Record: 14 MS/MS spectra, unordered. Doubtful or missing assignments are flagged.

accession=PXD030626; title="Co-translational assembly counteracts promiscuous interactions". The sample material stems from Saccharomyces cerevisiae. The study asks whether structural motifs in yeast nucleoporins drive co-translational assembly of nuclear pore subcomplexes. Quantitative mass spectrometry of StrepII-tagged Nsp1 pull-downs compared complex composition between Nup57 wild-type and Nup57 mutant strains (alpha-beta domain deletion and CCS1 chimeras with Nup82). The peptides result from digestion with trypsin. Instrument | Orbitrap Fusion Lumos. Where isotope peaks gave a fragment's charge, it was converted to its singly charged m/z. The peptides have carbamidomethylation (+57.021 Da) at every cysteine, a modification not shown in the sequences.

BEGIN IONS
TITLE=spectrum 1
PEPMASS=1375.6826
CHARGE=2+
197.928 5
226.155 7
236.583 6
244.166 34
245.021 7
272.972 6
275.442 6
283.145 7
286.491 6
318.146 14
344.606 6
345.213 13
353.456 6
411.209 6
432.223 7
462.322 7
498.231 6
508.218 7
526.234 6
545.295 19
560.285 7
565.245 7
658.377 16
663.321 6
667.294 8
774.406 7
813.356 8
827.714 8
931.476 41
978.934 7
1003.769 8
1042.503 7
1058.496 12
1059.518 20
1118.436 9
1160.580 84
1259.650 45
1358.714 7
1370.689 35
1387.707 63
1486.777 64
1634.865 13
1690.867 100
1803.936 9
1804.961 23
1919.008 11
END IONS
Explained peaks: y2 +PK = 244.166 | y3 +T = 345.213 | y5 +EA = 545.295 | y6 +I = 658.377 | y9 +GTD = 931.476 | y11 +TQ = 1160.580 | y12 +V = 1259.650 | y13 +Q = 1387.707 | y14 +V = 1486.777 | y16 +GF = 1690.867 | y17 +L = 1803.936 | b10 = 1058.496 | y2-H2O = 226.155 | y10-NH3 = 1042.503 | y13-NH3 = 1370.689 | b3-H2O = 318.146 | b8-H2O = 813.356 | GFNL internal = 432.223
Best match: TSFYGAGFNLGFVQVTQGTDIEATPK selected as M+2
Probability: 90%
Elemental formula: C125H186N30O40
Calculated mass: 2747.3443 Da
Organism: Saccharomyces cerevisiae

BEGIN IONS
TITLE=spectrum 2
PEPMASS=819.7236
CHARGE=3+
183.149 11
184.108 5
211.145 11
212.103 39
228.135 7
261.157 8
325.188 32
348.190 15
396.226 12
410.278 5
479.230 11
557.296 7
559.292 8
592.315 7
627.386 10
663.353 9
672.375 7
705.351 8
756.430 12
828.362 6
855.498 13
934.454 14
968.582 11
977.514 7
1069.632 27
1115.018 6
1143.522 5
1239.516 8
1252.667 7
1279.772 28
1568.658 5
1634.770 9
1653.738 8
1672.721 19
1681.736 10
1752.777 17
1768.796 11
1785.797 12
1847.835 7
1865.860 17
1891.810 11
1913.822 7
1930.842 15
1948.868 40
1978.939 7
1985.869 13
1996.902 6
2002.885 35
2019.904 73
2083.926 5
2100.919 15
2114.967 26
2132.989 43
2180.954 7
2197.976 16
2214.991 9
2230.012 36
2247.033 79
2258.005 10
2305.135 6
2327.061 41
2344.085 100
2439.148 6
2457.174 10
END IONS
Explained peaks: y2 +NK = 261.157 | y3 +S = 348.190 | y4 +M = 479.230 | y5 +L = 592.315 | y6 +A = 663.353 | y9 +SNL = 977.514 | y14 = 1672.721 | y15 +I = 1785.797 | y16 +Y = 1948.868 | y17 +A = 2019.904 | y18 +L = 2132.989 | y19 +N = 2247.033 | y20 +P = 2344.085 | b2 +IP = 211.145 | b3 +N = 325.188 | b6 +LAY = 672.375 | b14 = 1681.736 | b16 +LA = 1865.860 | b17 +L = 1978.939 | y16-H2O = 1930.842 | y17-NH3 = 2002.885 | y18-H2O = 2114.967 | y19-NH3 = 2230.012 | y19-H2O²⁺ = 1115.018 | y20-NH3 = 2327.061 | b16-H2O = 1847.835 | a2 = 183.149 | a14 = 1653.738 | precursor = 2457.174 | PN-CO internal = 184.108 | PN internal = 212.103 | NL internal = 228.135 | PNLA internal = 396.226 | PNLAY internal = 559.292
Best match: IPNLAYINWNDQSNLALMSNK with a calcium ion in place of two protons (+37.947 Da); the site is not settled
Probability: 90%
Organism: Saccharomyces cerevisiae

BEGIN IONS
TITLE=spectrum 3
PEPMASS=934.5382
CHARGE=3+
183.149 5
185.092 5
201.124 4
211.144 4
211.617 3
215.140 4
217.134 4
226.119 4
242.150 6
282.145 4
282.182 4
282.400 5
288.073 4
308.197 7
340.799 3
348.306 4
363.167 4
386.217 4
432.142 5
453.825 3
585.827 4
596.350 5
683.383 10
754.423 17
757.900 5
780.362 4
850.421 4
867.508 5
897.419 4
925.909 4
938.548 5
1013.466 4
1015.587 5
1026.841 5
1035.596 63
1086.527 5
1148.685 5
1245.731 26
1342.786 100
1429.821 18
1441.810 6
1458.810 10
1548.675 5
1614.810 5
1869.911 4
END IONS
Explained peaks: y3 +PNR = 386.217 | y5 +PI = 596.350 | y6 +S = 683.383 | y7 +A = 754.423 | y8 +I = 867.508 | y9 +A = 938.548 | y10 +P = 1035.596 | y11 +L = 1148.685 | y12 +P = 1245.731 | y13 +P = 1342.786 | y14 +S = 1429.821 | b13 = 1458.810 | b13-NH3 = 1441.810 | b19-NH3²⁺ = 1015.587 | PL-CO internal = 183.149 | SP internal = 185.092 | IS internal = 201.124 | PL internal = 211.144 | TL internal = 215.140 | SPP internal = 282.145 | LPA internal = 282.182 | PPL internal = 308.197
Best match: LKIETLTNTPFISPPLPAIASPIPNR selected as M+1
Probability: 90%
Elemental formula: C130H214N32O36
Calculated mass: 2799.5899 Da
Organism: Saccharomyces cerevisiae

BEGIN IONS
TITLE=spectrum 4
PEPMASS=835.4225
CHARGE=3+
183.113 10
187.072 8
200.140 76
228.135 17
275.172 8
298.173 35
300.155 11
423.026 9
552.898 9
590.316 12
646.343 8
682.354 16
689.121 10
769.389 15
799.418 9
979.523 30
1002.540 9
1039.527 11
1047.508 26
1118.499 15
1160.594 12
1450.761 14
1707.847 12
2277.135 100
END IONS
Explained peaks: y2 +QK = 275.172 | y5 +SVE = 590.316 | y9 = 1118.499 | y14 = 1707.847 | y20 = 2277.135 | b2 +NI = 228.135 | b10 = 1047.508 | b11 +L = 1160.594 | a2 = 200.140
Best match: NIAEAQGIVELLLSDYYSVEQK + a sodium ion in place of a proton (+21.982 Da) (site open)
Probability: 40%

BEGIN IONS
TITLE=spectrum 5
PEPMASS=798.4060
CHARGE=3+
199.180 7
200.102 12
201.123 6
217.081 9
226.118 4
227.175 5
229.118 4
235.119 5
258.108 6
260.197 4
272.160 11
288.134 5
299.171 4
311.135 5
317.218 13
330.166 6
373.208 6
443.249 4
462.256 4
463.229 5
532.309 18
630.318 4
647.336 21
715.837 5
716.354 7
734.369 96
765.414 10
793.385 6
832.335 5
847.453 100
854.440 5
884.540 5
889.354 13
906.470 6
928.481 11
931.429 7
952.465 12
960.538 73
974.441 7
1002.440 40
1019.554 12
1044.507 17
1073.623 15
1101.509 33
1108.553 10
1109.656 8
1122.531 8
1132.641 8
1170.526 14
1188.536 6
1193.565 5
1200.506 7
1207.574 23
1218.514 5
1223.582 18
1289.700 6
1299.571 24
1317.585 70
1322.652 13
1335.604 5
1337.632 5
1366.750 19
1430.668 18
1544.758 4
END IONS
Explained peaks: y2 +LK = 260.197 | y3 +G = 317.218 | y5 +SQ = 532.309 | y6 +D = 647.336 | y7 +S = 734.369 | y8 +I = 847.453 | y9 +L = 960.538 | y10 +I = 1073.623 | y12 +SE = 1289.700 | b7 = 832.335 | b8 +G = 889.354 | b9 +I = 1002.440 | b10 +V = 1101.509 | b11 +S = 1188.536 | b12 +E = 1317.585 | b13 +I = 1430.668 | b13²⁺ = 715.837 | y7-H2O = 716.354 | b11-H2O = 1170.526 | b12-H2O = 1299.571 | a9 = 974.441 | IL-CO internal = 199.180 | IS internal = 201.123 | SE internal = 217.081 | IL internal = 227.175 | QE internal = 258.108 | QGL internal = 299.171 | SEI internal = 330.166 | SEIL internal = 443.249
Best match: SDQEEDKGIVSEILISDSQGLK selected as M+3
Probability: 99%
Elemental formula: C100H168N26O41
Calculated mass: 2389.1860 Da
Organism: Saccharomyces cerevisiae

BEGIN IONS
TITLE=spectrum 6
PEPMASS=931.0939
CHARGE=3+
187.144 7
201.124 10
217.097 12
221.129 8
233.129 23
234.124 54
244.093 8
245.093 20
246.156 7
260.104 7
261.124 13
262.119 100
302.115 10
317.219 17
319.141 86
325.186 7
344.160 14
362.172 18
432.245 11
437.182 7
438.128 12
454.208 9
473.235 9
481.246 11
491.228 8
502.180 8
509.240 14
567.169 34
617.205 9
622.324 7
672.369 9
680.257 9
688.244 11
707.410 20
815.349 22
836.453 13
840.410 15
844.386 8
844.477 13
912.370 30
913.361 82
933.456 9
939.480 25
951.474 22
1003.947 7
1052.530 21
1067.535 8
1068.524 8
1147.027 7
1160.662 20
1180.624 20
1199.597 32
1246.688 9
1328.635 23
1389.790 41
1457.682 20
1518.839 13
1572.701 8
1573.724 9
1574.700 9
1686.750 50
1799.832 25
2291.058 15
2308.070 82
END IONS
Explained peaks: y3 +GIK = 317.219 | y4 +D = 432.245 | y6 +FK = 707.410 | y7 +E = 836.453 | y8 +D = 951.474 | y9 +T = 1052.530 | y10 +F = 1199.597 | y11 +E = 1328.635 | y12 +E = 1457.682 | y13 +D = 1572.701 | y14 +N = 1686.750 | y15 +L = 1799.832 | y19 = 2308.070 | b2 +NF = 262.119 | b3 +G = 319.141 | y19-NH3 = 2291.058 | b2-NH3 = 245.093 | b3-NH3 = 302.115 | a2 = 234.124 | YP-CO internal = 233.129 | YP internal = 261.124 | PYT-H2O internal = 344.160 | PYT internal = 362.172 | PYTF internal = 509.240 | PYTFL internal = 622.324
Best match: NFGYPYTFLNDEEFTDEFKDGIK selected as M+2
Probability: 99%
Elemental formula: C130H177N27O42
Calculated mass: 2788.2544 Da
Organism: Saccharomyces cerevisiae

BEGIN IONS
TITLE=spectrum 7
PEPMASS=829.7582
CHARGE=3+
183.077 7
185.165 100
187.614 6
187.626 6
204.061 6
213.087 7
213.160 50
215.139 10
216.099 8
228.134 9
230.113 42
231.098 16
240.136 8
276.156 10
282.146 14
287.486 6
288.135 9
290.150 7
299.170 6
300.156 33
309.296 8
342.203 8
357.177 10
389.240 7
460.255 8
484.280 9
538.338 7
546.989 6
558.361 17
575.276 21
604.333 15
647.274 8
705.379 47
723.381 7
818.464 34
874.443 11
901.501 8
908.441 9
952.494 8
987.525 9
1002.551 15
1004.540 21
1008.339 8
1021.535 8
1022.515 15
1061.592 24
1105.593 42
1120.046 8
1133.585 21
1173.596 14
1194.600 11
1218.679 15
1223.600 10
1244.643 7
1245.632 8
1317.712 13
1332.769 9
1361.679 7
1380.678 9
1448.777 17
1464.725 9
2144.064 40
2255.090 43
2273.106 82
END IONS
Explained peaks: y2 +EK = 276.156 | y3 +L = 389.240 | y5 +TN = 604.333 | y6 +T = 705.379 | y7 +I = 818.464 | y8 +W = 1004.540 | y9 +T = 1105.593 | y10 +L = 1218.679 | y19 = 2144.064 | y20 +E = 2273.106 | b2 +VI = 213.160 | b3 +E = 342.203 | b13 = 1380.678 | y8-NH3 = 987.525 | y20-H2O = 2255.090 | a2 = 185.165 | ET-H2O internal = 213.087 | LT internal = 215.139 | TN internal = 216.099 | NL internal = 228.134 | ET internal = 231.098 | TW internal = 288.135 | NLE internal = 357.177
Best match: VIETSSNNGHDLLTWITTNLEK selected as M+2
Probability: 85%
Elemental formula: C108H173N29O38
Calculated mass: 2484.2496 Da
Organism: Saccharomyces cerevisiae

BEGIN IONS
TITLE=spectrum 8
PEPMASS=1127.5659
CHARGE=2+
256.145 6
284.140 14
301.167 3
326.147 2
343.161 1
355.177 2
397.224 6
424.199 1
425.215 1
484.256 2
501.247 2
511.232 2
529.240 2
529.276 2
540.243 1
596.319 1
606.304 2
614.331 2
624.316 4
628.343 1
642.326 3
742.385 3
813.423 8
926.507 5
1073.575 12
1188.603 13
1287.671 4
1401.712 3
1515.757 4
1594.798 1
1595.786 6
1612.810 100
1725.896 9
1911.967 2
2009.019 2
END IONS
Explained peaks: y5 = 529.276 | y6 +V = 628.343 | y7 +N = 742.385 | y8 +A = 813.423 | y9 +I = 926.507 | y10 +F = 1073.575 | y11 +D = 1188.603 | y12 +V = 1287.671 | y13 +N = 1401.712 | y14 +N = 1515.757 | y15 +P = 1612.810 | y16 +L = 1725.896 | y17 +W = 1911.967 | y18 +P = 2009.019 | b4 = 343.161 | b5 +W = 529.240 | b6 +L = 642.326 | y15-H2O = 1594.798 | y15-NH3 = 1595.786 | b5-H2O = 511.232 | b6-H2O = 624.316 | a5 = 501.247 | a6 = 614.331 | PW-CO internal = 256.145 | PW internal = 284.140 | PNN internal = 326.147 | APW internal = 355.177 | PWL internal = 397.224 | PNNV internal = 425.215 | PNNVD internal = 540.243
Best match: SSAPWLPNNVDFIANVN[Ammonia-loss]GISR
Probability: 65%

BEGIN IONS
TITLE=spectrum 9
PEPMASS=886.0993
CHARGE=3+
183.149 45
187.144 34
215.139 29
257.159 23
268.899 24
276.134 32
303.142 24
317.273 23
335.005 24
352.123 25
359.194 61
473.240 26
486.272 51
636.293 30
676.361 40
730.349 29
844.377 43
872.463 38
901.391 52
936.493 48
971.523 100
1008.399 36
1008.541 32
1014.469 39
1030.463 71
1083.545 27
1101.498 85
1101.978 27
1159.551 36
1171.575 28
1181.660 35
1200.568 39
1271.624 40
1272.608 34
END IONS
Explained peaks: y6 = 676.361 | y8 +LM[Oxidation] = 936.493 | y9 +F = 1083.545 | y11 +TS = 1271.624 | b8 = 901.391 | b9 +L = 1014.469 | b11²⁺ +QE = 636.293 | y2-H2O = 257.159
Best match: ADDDKNEILQELTSFLM[Oxidation]SNSIQK selected as M+1
Probability: 90%
Elemental formula: C112H183N29O43S
Calculated mass: 2654.2745 Da
Organism: Saccharomyces cerevisiae

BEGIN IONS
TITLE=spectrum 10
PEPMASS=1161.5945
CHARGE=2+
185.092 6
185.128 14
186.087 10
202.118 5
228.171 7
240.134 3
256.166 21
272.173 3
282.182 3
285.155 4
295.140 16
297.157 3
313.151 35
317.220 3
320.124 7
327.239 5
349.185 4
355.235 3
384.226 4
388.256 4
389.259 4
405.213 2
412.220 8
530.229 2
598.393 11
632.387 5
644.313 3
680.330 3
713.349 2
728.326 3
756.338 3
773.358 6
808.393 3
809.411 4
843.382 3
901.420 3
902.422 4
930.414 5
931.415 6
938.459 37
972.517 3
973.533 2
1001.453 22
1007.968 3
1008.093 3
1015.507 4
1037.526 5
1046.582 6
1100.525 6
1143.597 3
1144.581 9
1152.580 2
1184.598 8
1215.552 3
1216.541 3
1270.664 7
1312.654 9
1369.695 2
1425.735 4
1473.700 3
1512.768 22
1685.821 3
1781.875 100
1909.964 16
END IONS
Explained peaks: no assignments
Best match: no confident match

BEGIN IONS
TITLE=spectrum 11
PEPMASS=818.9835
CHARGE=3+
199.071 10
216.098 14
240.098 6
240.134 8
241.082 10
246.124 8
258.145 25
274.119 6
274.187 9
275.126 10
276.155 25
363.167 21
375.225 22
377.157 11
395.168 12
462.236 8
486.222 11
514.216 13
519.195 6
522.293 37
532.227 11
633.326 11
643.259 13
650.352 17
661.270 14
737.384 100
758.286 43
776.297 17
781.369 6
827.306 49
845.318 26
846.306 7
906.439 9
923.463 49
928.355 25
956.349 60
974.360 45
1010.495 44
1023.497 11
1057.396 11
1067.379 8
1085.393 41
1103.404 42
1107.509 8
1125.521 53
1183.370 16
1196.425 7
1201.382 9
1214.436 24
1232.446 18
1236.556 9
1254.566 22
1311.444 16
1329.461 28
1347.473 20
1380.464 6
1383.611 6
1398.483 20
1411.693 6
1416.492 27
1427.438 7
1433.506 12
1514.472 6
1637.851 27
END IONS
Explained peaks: y2 +EK = 276.155 | y3 +V = 375.225 | y4 +F = 522.293 | y5 +Q = 650.352 | y6 +S = 737.384 | y7 +W = 923.463 | y7²⁺ = 462.236 | y8 +S = 1010.495 | y9 +D = 1125.521 | y10 +E = 1254.566 | y11 +E = 1383.611 | b3 +EQH = 395.168 | b4 +H = 532.227 | b5 +E = 661.270 | b6 +D = 776.297 | b9 +S[Phospho]EE = 1201.382 | y2-H2O = 258.145 | y5-NH3 = 633.326 | y7-NH3 = 906.439 | y9-H2O = 1107.509 | y10-H2O = 1236.556 | b2-H2O = 240.098 | b2-NH3 = 241.082 | b3-H2O = 377.157 | b4-H2O = 514.216 | b5-H2O = 643.259 | b6-H2O = 758.286 | b7-H3PO4 = 845.318 | b8-H3PO4 = 974.360 | b9-H3PO4 = 1103.404 | b9-H2O = 1183.370 | b10-H3PO4 = 1232.446 | b11-H3PO4 = 1347.473 | b11-H2O = 1427.438 | b12-H2O = 1514.472 | SQ internal = 216.098 | SW-CO internal = 246.124 | SW internal = 274.119 | HH internal = 275.126 | SQF internal = 363.167 | HHED internal = 519.195
Best match: EQHHEDS[Phospho]EEEDSWSQFVEK
Probability: 98%
Elemental formula: C100H140N27O44P
Calculated mass: 2453.9285 Da
Organism: Saccharomyces cerevisiae

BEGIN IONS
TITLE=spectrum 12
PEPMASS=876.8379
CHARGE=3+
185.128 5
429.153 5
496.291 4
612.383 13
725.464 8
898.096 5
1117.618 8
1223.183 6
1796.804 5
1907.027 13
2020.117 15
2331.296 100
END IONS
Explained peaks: y5 = 612.383 | y6 +L = 725.464 | y16 = 1907.027 | y17 +I = 2020.117 | y19²⁺ +TL = 1117.618 | y20 +P = 2331.296 | b2 +AI = 185.128
Best match: AIIPTLITLSQYEPELVLPVLQR with a sodium ion in place of a proton (+21.982 Da) (unlocalised)
Probability: 40%

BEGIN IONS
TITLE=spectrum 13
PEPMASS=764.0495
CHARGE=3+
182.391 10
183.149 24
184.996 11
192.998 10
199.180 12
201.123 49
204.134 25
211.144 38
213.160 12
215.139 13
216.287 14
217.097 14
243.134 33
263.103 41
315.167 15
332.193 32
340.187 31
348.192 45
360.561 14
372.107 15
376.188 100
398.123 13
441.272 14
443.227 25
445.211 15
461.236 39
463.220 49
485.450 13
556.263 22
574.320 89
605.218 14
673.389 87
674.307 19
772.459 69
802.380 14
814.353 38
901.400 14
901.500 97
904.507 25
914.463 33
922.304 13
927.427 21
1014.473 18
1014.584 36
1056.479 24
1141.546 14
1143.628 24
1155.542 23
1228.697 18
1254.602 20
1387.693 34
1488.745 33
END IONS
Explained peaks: y2 +GK = 204.134 | y3 +Q = 332.193 | y4 +E = 461.236 | y5 +I = 574.320 | y6 +V = 673.389 | y7 +V = 772.459 | y8 +E = 901.500 | y9 +I = 1014.584 | y10 +E = 1143.628 | y12 +DE = 1387.693 | y13 +T = 1488.745 | y16²⁺ +PLE = 914.463 | b2 +[Formyl]-SF = 263.103 | b3 +L = 376.188 | b4 +S = 463.220 | y3-NH3 = 315.167 | y4-H2O = 443.227 | b4-H2O = 445.211 | a3 = 348.192 | PL-CO internal = 183.149 | LS internal = 201.123 | PL internal = 211.144 | VI internal = 213.160 | LE-CO internal = 215.139 | LE internal = 243.134 | PLE internal = 340.187 | IEVV internal = 441.272 | PLETD internal = 556.263
Best match: [Formyl]-SFLSPLETDEEIEVVIEQGK
Probability: 65%
Competing matches: S[Formyl]FLSPLETDEEIEVVIEQGK, 20%
Too few site-determining ions to place the modification firmly.
Organism: Saccharomyces cerevisiae

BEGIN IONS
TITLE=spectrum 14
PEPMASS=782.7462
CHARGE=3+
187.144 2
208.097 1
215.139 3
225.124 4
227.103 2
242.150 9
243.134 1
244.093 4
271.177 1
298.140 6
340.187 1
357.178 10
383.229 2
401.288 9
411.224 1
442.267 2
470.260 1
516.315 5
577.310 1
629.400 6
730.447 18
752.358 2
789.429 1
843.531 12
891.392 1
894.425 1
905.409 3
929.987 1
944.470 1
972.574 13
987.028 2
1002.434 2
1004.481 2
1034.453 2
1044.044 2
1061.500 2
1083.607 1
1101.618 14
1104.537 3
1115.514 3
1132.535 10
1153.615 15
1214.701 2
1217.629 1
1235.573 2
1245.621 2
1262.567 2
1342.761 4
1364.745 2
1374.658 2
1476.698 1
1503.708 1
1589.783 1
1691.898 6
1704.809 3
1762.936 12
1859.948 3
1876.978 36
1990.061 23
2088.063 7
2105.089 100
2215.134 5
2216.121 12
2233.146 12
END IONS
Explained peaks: no assignments
Best match: unknown